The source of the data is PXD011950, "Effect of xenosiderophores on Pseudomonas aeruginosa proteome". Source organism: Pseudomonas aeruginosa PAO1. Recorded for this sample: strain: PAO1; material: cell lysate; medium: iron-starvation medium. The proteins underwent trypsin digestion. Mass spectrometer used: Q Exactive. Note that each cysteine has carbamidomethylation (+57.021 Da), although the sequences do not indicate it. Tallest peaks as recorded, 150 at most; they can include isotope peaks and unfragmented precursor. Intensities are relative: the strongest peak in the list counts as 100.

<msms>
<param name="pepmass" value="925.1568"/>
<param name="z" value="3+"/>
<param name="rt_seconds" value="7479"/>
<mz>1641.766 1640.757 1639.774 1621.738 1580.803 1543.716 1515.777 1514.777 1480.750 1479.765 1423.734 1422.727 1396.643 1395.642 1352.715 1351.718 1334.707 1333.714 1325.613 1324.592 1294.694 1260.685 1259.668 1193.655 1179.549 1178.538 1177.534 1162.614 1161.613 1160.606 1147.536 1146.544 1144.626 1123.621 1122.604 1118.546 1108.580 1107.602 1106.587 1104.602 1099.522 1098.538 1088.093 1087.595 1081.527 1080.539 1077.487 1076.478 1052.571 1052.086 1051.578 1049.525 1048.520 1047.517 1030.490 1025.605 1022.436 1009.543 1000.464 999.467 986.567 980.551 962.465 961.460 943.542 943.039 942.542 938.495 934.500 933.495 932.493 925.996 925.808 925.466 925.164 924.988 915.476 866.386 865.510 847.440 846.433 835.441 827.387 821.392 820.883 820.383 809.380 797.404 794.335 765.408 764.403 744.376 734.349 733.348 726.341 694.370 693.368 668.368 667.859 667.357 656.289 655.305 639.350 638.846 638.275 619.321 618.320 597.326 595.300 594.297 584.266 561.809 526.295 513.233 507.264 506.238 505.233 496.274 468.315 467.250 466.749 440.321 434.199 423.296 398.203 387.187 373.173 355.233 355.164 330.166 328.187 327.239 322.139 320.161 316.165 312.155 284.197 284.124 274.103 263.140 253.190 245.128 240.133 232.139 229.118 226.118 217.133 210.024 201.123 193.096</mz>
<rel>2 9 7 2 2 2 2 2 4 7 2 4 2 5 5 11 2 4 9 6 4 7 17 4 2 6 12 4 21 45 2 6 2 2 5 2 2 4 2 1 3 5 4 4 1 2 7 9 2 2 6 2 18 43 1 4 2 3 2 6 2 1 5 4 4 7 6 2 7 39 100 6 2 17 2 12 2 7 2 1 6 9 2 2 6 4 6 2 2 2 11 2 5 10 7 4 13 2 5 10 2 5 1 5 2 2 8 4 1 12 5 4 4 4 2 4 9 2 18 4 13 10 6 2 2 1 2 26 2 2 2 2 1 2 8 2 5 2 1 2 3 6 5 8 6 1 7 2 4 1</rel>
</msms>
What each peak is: 507.26 -> y4; 594.30 -> y5 +S; 693.37 -> y6 +V; 764.40 -> y7 +A; 835.44 -> y8 +A; 932.49 -> y9 +P; 466.75 -> y9++; 1047.52 -> y10 +D; 1160.61 -> y11 +I; 1259.67 -> y12 +V; 1422.73 -> y13 +Y; 1479.77 -> y14 +G; 1580.80 -> y15 +T; 355.23 -> b4; 468.32 -> b5 +L; 865.51 -> b9; 980.55 -> b10 +D; 1051.58 -> b11 +A; 1122.60 -> b12 +A; 1193.66 -> b13 +A; 1294.69 -> b14 +T; 1351.72 -> b15 +G; 1514.78 -> b16 +Y; 915.48 -> y9-NH3; 1030.49 -> y10-NH3; 1104.60 -> b12-H2O; 1333.71 -> b15-H2O; 327.24 -> a4; 440.32 -> a5; 201.12 -> ID-CO internal; 229.12 -> ID internal; 240.13 -> PAA internal; 263.14 -> YV internal; 284.12 -> DPA internal; 284.20 -> IGL internal; 320.16 -> GYV internal; 322.14 -> TGY internal; 328.19 -> VID internal; 398.20 -> PSNV internal; 513.23 -> PSNVD internal; 584.27 -> PSNVDA internal; 467.25 -> y9++ isotope; 595.30 -> y5 isotope; 694.37 -> y6 isotope; 765.41 -> y7 isotope; 933.50 -> y9 isotope; 934.50 -> y9 2nd isotope; 1048.52 -> y10 isotope; 1049.53 -> y10 2nd isotope; 1161.61 -> y11 isotope; 1162.61 -> y11 2nd isotope; 1334.71 -> b15-H2O isotope; 1352.72 -> b15 isotope; 1423.73 -> y13 isotope; 1515.78 -> b16 isotope
Interpretation: LAIGLPSNVDAAATGYVIDPAAVSNAFR
Confidence: 99%
Not ruled out: none close
Modified residues: none
Chemical formula: C124H197N33O39
Precursor mass error: +1.4 ppm
Bond coverage: 18 of 27
Protein's organism: Pseudomonas aeruginosa
Measured neutral mass: 2772.449 Da
Residues whose order the peaks leave open: L1-G4, P6-V9, N25-R28